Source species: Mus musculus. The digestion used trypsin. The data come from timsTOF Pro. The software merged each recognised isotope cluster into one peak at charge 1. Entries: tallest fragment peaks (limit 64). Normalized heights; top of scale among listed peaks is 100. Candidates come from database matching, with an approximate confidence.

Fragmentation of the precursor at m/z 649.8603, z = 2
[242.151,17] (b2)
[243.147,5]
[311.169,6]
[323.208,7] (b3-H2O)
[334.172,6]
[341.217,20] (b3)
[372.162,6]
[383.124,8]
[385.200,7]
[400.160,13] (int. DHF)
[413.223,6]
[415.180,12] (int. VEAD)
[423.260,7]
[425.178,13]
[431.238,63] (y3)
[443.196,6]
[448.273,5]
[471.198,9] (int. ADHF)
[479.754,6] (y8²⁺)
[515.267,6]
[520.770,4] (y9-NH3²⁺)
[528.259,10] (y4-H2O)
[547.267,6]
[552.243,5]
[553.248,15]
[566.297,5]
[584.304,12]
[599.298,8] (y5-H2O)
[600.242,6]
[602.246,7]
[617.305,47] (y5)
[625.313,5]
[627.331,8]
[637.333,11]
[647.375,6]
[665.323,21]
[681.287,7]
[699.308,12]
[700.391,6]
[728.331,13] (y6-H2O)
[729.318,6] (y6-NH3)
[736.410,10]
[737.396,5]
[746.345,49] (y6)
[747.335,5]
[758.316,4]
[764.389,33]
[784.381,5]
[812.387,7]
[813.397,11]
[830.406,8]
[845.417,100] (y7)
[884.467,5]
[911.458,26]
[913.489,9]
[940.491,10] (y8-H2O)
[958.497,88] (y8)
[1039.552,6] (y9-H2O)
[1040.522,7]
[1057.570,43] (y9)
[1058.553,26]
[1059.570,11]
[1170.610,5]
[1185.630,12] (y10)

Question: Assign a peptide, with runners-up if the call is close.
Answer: IQVLVEADHFK
Assignment confidence: 99%

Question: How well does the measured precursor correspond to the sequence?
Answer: Calc. m/z 649.8588, error +2.3 ppm.

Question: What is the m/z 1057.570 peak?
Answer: mz=1057.570; ion=y9; description=the last 9 residues (VLVEADHFK), charge 1+